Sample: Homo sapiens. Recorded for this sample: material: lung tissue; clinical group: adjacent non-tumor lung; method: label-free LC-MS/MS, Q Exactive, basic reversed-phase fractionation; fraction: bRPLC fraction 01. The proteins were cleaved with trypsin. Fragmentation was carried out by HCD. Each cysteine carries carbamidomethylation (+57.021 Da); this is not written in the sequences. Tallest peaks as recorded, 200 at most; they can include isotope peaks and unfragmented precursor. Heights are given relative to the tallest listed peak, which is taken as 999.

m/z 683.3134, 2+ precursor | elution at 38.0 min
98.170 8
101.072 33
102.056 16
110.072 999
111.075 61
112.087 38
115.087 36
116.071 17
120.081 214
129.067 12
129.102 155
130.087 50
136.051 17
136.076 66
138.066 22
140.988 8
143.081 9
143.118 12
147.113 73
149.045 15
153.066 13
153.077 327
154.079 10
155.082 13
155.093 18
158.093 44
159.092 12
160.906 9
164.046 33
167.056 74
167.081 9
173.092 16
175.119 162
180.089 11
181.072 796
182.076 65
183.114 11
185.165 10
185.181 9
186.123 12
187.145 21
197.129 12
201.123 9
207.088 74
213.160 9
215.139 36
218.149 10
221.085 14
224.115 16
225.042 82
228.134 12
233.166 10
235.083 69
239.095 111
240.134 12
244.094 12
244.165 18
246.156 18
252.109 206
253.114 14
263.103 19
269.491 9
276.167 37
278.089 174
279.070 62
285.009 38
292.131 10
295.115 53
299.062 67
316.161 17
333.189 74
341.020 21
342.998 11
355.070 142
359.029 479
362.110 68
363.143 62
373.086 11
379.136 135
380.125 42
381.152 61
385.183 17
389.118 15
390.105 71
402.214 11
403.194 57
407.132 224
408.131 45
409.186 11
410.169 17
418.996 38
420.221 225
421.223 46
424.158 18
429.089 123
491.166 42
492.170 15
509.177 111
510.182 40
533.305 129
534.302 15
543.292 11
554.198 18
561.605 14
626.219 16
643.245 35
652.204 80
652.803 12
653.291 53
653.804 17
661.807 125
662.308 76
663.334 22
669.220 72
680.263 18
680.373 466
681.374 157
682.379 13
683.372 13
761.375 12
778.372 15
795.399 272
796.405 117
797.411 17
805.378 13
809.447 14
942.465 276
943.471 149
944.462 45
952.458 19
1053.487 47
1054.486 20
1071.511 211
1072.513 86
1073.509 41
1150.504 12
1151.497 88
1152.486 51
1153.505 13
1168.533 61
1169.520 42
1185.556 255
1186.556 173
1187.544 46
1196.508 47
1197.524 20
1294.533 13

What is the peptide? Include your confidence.
(carb)-HNEFDFISGTR
Match probability: 99%

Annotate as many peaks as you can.
- imm. E, 102.06
- imm. H, 110.07
- imm. H isotope, 111.08
- imm. R-NH3, 112.09
- imm. F, 120.08
- a1, 153.08
- a1 isotope, 154.08
- y1-NH3, 158.09
- y1, 175.12
- b1, 181.07
- b1 isotope, 182.08
- internal IS-H2O, 183.11
- internal IS, 201.12
- internal NE, 244.09
- internal FD, 263.10
- y2, 276.17
- b2-NH3, 278.09
- b2, 295.12
- y3-NH3, 316.16
- y3, 333.19
- y4-H2O, 402.21
- y4-NH3, 403.19
- b3-NH3, 407.13
- b3-NH3 isotope, 408.13
- internal FDF, 410.17
- y4, 420.22
- y4 isotope, 421.22
- b3, 424.16
- y5, 533.31
- b4-NH3, 554.20
- b5-NH3, 669.22
- y6, 680.37
- y6 isotope, 681.37
- y6 2nd isotope, 682.38
- y7-NH3, 778.37
- y7, 795.40
- y7 isotope, 796.41
- y7 2nd isotope, 797.41
- y8, 942.47
- y8 isotope, 943.47
- y9, 1071.51
- y9 isotope, 1072.51
- y9 2nd isotope, 1073.51
- y10-NH3, 1168.53
- y10, 1185.56
- y10 isotope, 1186.56

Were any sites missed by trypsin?
None present.

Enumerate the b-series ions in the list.
b1, b2 and b3.